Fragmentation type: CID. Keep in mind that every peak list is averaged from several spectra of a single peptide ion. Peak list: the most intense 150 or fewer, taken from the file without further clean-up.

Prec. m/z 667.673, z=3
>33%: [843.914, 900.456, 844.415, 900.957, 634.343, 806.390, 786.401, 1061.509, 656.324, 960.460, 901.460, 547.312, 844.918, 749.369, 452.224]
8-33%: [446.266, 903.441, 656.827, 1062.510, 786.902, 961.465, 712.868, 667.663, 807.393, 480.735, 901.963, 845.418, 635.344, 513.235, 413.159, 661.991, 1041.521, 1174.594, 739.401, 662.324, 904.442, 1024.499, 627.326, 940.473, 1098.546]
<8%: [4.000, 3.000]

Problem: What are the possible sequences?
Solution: SNLDFLHITGPGDSTASLR
Confidence in the match: secure, 99%
Competing matches: none close

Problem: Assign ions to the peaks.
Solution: b4-17 = 413.159, y4 = 446.266, y9^2+ = 452.224, y10^2+ = 480.735, internal DFLH = 513.235, y5 = 547.312, y6 = 634.343, y6 isotope = 635.344, y13^2+ = 656.324, y13^2+ isotope = 656.827, prec-17^3+ = 661.991, prec-17^3+ isotope = 662.324, prec^3+ = 667.663, y14^2+ = 712.868, y7 = 749.369, y15^2+ = 786.401, y15^2+ isotope = 786.902, y8 = 806.390, y8 isotope = 807.393, y16^2+ = 843.914, y16^2+ isotope = 844.415, y16^2+ 2nd isotope = 844.918, y16^2+ 3rd isotope = 845.418, y17^2+ = 900.456, y17^2+ isotope = 900.957, y17^2+ 2nd isotope = 901.460, y17^2+ 3rd isotope = 901.963, y9 = 903.441, y9 isotope = 904.442, b8 = 940.473, y10 = 960.460, y10 isotope = 961.465, b9-17 = 1024.499, b9 = 1041.521, y11 = 1061.509, y11 isotope = 1062.510, b10 = 1098.546, y12 = 1174.594

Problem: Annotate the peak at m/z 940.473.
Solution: The peak at m/z 940.473 belongs to b8, i.e. the first 8 residues (SNLDFLHI), charge 1+.

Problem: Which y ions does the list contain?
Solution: y4, y5, y6, y7, y8, y9, y10, y11, y12, y13, y14, y15, y16 and y17.